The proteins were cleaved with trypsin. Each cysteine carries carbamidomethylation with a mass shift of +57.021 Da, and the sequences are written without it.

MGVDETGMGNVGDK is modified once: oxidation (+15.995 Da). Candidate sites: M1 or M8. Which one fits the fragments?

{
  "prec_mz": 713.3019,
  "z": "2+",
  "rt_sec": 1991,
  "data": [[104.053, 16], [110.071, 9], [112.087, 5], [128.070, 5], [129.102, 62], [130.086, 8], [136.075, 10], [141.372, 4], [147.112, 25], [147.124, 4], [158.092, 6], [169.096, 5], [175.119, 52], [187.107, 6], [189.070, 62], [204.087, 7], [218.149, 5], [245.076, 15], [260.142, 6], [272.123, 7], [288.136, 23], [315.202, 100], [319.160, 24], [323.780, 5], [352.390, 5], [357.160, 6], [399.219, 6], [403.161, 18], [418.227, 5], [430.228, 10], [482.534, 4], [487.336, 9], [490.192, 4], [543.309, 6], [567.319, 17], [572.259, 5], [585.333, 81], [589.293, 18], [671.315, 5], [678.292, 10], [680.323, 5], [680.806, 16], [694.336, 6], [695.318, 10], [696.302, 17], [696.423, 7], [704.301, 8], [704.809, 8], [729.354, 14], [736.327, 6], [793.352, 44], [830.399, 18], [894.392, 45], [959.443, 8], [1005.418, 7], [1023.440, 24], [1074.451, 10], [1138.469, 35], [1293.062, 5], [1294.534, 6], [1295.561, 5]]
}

The location is M8: MGVDETGM(ox)GNVGDK. Checked against b2 at 189.070, y8 at 793.352 and y9 at 894.392: M8 fits, no fit for M1.

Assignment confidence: 0.99
Peak annotations: y1 = 147.112 | y3 = 319.160 | y4 = 418.227 | y6 = 589.293 | y7 = 736.327 | y8 = 793.352 | y9 = 894.392 | y10 = 1023.440 | y11 = 1138.469 | y13 = 1294.534 | b2 = 189.070 | b3 = 288.136 | b4 = 403.161 | y1-H2O = 129.102 | y1-NH3 = 130.086 | y6-NH3 = 572.259 | y8-CH4SO = 729.354 | y9-CH4SO = 830.399 | y10-CH4SO = 959.443 | y10-H2O = 1005.418 | a3 = 260.142 | p-H2O++ = 704.301 | GVD internal = 272.123 | imm. M = 104.053 | p-H2O++ isotope = 704.809